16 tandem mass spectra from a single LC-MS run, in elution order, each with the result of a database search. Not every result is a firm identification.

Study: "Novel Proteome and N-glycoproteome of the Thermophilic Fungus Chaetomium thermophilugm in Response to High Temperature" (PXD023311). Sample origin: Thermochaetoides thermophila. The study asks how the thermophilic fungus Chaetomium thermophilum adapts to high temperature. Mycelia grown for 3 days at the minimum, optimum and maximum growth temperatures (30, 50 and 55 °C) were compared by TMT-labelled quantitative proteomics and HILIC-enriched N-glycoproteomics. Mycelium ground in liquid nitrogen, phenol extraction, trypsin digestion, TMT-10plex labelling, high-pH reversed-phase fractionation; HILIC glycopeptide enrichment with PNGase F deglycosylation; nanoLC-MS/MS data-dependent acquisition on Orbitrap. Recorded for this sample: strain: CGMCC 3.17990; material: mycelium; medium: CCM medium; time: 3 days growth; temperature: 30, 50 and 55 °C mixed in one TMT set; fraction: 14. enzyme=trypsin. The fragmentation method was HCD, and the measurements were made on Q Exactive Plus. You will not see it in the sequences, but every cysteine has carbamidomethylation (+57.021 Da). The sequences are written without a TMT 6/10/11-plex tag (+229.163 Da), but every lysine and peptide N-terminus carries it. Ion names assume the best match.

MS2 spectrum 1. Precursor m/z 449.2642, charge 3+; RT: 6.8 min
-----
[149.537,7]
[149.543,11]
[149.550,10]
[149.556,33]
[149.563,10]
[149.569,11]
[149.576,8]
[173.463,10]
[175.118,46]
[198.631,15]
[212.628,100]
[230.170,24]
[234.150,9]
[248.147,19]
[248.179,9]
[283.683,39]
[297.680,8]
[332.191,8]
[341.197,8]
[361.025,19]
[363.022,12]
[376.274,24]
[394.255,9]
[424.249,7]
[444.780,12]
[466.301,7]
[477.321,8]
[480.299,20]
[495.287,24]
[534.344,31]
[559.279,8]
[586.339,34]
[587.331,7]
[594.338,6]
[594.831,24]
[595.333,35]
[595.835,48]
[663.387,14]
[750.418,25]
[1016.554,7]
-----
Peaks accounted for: [(175.118, "y1"), (230.170, "whole tag"), (394.255, "b3 2+"), (444.780, "b4 2+"), (480.299, "b5 2+"), (559.279, "y5"), (586.339, "b7 2+")]
Proposed sequence: KAETAPDR
Probability: 50%

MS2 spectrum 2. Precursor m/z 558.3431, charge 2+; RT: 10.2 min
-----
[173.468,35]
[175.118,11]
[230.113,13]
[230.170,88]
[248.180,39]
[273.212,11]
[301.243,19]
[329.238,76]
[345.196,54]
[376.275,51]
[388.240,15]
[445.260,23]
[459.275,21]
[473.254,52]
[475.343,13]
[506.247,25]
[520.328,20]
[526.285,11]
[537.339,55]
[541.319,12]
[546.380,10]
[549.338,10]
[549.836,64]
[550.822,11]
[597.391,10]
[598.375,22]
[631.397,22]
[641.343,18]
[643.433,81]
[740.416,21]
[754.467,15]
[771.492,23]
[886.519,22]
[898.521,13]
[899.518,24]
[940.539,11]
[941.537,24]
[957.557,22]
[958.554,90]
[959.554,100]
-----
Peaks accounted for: no assignments
Proposed sequence: no peptide assigned

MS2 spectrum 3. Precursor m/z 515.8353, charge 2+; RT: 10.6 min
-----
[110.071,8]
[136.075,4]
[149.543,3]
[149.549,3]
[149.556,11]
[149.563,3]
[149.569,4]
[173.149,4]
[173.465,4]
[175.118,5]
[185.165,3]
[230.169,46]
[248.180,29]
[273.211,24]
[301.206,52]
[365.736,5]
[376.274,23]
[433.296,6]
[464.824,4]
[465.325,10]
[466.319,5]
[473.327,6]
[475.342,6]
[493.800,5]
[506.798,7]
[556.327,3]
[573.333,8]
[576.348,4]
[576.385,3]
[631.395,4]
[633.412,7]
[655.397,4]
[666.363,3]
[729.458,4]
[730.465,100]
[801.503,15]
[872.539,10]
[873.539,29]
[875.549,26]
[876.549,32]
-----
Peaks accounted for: no assignments
Proposed sequence: no reliable match

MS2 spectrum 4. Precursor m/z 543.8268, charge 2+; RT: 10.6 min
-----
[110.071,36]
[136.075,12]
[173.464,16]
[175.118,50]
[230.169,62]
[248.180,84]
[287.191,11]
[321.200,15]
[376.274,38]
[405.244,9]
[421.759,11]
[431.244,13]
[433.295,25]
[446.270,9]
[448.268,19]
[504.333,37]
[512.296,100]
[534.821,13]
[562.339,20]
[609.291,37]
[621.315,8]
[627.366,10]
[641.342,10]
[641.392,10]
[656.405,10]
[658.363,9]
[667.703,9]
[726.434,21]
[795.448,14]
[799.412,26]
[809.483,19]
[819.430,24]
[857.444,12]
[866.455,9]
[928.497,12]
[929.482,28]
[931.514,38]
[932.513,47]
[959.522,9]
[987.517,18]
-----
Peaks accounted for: [(175.118, "y1"), (230.169, "whole tag"), (431.244, "b2"), (534.821, "prec-H2O 2+"), (627.366, "b4"), (656.405, "y6"), (726.434, "b5")]
Proposed sequence: SNPVVVSR
Probability: 70%

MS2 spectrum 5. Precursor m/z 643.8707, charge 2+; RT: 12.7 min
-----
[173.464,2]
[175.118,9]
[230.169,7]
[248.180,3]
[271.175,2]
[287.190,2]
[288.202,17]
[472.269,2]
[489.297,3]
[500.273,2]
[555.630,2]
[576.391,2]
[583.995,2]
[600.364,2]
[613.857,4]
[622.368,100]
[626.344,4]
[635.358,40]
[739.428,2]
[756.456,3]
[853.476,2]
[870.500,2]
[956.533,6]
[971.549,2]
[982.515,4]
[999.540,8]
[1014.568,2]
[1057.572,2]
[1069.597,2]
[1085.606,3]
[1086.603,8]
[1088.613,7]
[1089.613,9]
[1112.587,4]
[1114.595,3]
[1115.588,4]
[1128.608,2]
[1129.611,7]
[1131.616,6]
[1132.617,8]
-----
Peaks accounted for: [(175.118, "y1"), (230.169, "whole tag"), (271.175, "y2-NH3"), (288.202, "y2"), (472.269, "b2"), (635.358, "prec-NH3 2+"), (982.515, "b7-NH3"), (999.540, "b7")]
Proposed sequence: NQGEVIELR
Probability: 40%

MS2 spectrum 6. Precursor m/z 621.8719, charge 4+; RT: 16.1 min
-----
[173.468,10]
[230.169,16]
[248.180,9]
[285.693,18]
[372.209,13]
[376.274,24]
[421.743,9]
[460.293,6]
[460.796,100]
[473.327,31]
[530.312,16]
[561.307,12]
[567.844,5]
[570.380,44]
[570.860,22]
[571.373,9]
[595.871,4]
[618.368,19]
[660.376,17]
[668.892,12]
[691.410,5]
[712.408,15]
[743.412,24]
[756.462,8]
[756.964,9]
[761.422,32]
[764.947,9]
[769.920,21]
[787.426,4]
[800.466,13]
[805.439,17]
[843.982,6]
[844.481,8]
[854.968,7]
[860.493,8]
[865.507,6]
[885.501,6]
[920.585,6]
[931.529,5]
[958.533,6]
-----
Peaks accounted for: no assignments
Proposed sequence: none found

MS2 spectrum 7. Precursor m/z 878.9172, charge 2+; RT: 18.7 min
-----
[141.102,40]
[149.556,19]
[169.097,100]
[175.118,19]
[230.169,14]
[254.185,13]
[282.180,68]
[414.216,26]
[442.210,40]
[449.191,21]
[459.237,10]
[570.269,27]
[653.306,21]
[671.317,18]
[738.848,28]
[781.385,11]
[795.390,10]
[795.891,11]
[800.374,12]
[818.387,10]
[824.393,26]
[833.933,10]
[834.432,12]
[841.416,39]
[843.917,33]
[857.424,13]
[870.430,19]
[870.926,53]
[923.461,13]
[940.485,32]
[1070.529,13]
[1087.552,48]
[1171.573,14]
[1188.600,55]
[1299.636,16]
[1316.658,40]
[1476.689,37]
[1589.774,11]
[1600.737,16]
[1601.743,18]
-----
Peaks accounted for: no assignments
Proposed sequence: none found

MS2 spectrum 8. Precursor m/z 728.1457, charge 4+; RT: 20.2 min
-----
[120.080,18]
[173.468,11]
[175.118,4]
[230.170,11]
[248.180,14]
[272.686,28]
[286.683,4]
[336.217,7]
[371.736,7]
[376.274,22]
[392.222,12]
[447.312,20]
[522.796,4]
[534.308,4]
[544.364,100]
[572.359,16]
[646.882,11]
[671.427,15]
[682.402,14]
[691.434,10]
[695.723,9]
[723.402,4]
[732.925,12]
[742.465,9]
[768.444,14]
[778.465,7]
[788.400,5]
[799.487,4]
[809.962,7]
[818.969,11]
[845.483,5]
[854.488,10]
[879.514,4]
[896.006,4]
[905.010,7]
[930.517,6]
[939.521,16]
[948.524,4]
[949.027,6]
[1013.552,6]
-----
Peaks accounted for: no assignments
Proposed sequence: no reliable match

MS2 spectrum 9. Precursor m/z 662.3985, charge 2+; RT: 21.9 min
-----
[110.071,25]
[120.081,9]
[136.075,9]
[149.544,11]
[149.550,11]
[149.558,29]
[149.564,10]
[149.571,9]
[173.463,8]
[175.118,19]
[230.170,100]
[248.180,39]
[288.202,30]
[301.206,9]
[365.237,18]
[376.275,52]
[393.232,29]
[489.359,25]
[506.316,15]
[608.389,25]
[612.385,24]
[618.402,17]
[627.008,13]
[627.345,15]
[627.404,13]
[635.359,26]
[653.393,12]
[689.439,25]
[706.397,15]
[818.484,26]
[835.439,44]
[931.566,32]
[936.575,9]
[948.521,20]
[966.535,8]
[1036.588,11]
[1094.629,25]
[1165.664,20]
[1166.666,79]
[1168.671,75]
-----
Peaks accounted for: [(136.075, "imm. Y"), (230.170, "whole tag"), (365.237, "a1"), (376.275, "y1"), (393.232, "b1"), (489.359, "y2"), (506.316, "b2"), (618.402, "y3"), (635.359, "b3"), (653.393, "prec-H2O 2+"), (689.439, "y4"), (706.397, "b4"), (818.484, "y5"), (835.439, "b5"), (931.566, "y6"), (948.521, "b6")]
Proposed sequence: YIEAELK
Probability: 90%
Backbone bonds with an ion: 6 of 6 | From protein: Pre-mRNA splicing protein (CTHT_0010060, G0S0H7)

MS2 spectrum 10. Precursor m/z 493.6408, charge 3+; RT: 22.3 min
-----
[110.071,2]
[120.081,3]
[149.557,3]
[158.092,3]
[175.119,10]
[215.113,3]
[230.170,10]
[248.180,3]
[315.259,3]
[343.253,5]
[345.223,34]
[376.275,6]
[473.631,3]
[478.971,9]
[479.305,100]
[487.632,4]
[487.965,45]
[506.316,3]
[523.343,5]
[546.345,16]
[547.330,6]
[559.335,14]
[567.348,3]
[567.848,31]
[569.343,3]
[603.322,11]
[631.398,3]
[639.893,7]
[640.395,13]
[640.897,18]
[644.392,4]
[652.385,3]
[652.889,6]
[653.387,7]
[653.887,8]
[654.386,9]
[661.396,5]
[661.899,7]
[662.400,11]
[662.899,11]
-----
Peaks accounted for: no assignments
Proposed sequence: no confident match

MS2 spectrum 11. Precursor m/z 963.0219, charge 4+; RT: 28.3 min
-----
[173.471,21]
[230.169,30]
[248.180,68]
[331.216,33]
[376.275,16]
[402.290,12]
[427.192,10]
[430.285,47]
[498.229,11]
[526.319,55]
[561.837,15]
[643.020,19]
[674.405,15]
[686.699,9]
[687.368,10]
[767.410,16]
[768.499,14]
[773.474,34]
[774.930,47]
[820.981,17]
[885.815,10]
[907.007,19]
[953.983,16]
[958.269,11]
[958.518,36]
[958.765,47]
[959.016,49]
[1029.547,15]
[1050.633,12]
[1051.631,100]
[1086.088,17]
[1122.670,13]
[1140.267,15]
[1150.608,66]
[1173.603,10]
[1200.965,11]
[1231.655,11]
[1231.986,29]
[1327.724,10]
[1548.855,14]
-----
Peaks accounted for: no assignments
Proposed sequence: no peptide assigned

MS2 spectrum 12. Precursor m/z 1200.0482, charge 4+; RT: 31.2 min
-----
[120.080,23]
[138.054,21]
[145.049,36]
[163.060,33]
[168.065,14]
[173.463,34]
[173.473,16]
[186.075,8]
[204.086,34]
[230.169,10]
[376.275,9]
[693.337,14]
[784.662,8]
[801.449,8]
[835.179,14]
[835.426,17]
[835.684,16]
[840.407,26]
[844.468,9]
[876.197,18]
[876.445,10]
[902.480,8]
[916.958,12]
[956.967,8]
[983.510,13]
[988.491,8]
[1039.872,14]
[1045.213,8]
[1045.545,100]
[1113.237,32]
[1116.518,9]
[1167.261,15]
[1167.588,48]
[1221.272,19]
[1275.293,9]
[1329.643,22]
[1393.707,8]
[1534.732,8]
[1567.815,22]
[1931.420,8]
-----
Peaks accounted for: no assignments
Proposed sequence: no reliable match

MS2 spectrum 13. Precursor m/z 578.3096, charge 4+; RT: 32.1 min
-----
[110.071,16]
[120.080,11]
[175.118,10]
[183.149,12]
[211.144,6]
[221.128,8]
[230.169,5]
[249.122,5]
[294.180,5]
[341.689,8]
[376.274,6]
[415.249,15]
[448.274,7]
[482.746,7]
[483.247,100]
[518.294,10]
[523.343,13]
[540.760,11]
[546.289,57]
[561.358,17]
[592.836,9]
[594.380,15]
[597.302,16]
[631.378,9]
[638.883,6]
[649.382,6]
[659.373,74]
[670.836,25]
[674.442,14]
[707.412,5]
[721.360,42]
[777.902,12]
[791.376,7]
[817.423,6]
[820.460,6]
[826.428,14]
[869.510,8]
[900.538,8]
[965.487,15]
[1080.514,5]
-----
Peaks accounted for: no assignments
Proposed sequence: no peptide assigned

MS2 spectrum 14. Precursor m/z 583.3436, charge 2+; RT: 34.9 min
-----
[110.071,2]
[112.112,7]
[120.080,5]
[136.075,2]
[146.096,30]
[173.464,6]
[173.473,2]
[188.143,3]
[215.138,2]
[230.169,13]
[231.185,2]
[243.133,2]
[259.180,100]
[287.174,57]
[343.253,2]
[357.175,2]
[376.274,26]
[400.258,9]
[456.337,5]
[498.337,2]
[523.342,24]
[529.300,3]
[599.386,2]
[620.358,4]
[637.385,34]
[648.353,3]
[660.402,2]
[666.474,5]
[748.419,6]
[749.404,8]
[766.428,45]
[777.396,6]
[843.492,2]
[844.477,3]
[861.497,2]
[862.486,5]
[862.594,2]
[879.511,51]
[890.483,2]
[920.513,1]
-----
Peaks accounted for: no assignments
Proposed sequence: unassigned

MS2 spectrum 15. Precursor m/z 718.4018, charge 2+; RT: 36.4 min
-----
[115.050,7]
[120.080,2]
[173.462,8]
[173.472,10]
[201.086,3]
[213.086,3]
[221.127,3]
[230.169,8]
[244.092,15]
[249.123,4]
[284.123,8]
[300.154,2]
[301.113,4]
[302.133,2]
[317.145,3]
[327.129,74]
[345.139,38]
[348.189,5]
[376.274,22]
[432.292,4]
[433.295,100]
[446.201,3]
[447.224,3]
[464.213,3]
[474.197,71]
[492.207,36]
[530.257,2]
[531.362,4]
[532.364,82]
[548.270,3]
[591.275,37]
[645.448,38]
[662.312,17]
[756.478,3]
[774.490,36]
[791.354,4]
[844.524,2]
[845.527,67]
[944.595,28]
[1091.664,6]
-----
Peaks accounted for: [(230.169, "whole tag"), (376.274, "y1"), (645.448, "y4"), (662.312, "b3"), (756.478, "y5-H2O"), (774.490, "y5"), (791.354, "b4")]
Proposed sequence: MDWEAVVK
Probability: 25%

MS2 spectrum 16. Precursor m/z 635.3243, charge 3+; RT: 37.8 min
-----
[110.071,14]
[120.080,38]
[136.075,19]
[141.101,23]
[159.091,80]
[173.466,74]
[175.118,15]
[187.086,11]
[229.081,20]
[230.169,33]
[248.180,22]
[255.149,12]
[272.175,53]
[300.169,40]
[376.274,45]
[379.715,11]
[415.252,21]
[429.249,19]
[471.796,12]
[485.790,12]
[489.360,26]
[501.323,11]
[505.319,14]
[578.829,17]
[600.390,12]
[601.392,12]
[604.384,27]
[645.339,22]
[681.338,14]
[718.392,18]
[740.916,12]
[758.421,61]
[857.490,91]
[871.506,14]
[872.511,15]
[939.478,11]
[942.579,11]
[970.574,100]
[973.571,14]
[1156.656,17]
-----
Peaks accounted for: no assignments
Proposed sequence: no reliable match